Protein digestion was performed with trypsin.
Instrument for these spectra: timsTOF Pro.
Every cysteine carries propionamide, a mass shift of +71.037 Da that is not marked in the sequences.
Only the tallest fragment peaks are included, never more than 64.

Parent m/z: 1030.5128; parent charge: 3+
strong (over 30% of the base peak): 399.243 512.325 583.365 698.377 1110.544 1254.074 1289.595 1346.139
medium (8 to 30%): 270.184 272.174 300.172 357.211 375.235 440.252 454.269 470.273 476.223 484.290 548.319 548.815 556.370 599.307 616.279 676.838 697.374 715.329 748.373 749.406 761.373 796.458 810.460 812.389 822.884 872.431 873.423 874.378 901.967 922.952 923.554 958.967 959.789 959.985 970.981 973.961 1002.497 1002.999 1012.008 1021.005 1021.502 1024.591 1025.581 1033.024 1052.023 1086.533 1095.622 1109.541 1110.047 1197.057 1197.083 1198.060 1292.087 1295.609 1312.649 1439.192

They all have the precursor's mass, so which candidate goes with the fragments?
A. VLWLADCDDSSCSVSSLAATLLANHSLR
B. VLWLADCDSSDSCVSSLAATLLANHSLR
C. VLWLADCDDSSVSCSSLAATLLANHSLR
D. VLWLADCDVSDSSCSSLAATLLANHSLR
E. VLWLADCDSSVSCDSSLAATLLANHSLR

D fits best. b and y ions with a match: 18 for A, 18 for B, 18 for C, 21 for D and 18 for E.

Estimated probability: 99%
Peak assignments: 272.17 = internal-LW-28 | 300.17 = internal-LW | 357.21 = internal-LAAT | 375.24 = y3 | 399.24 = b3 | 484.29 = internal-LWLA | 512.33 = b4 | 548.32 = y10^2+ | 583.37 = b5 | 697.37 = y6 | 698.38 = b6 | 810.46 = y7 | 872.43 = b7 | 923.55 = y8 | 958.97 = y18^2+ | 959.79 = y26^3+ | 1002.50 = y19^2+ | 1003.00 = y19^2+ M+1 | 1024.59 = y9 | 1052.02 = y20^2+ | 1086.53 = b9 | 1095.62 = y10 | 1109.54 = y21^2+ | 1110.05 = y21^2+ M+1 | 1110.54 = y21^2+ M+2 | 1254.07 = y23^2+ | 1289.60 = y24^2+ | 1346.14 = y25^2+ | 1439.19 = y26^2+